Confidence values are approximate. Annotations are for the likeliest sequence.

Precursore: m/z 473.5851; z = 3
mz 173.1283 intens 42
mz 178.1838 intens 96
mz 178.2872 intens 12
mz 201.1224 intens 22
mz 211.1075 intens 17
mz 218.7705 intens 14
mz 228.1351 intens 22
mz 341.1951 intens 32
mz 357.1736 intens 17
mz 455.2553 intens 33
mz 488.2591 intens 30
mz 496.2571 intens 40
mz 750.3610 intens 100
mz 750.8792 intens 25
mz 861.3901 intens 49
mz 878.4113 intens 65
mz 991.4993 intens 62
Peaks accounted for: {"internal SL-CO": 173.1283, "internal SL": 201.1224, "b2-NH3": 211.1075, "b2": 228.1351, "y3": 341.1951, "y4": 488.2591, "y8²⁺": 496.2571, "y6": 750.3610, "y7-NH3": 861.3901, "y7": 878.4113, "y8": 991.4993}
Rank 1: VQSLLQDFFHGK, secure, 99%
PTMs: none; Calculated mass: 1417.7354 Da; Error: -1.4 ppm; Residues whose order the peaks leave open: V1-Q2, S3-L4, D7-F8, H10-K12

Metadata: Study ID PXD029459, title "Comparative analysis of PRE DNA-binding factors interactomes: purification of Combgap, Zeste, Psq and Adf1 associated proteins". Sample from Drosophila melanogaster. The sample: strain: S2 cells; material: nuclear extract; extract: immunoprecipitation eluate. For digestion, trypsin was used. MS/MS acquired on Orbitrap Fusion Lumos.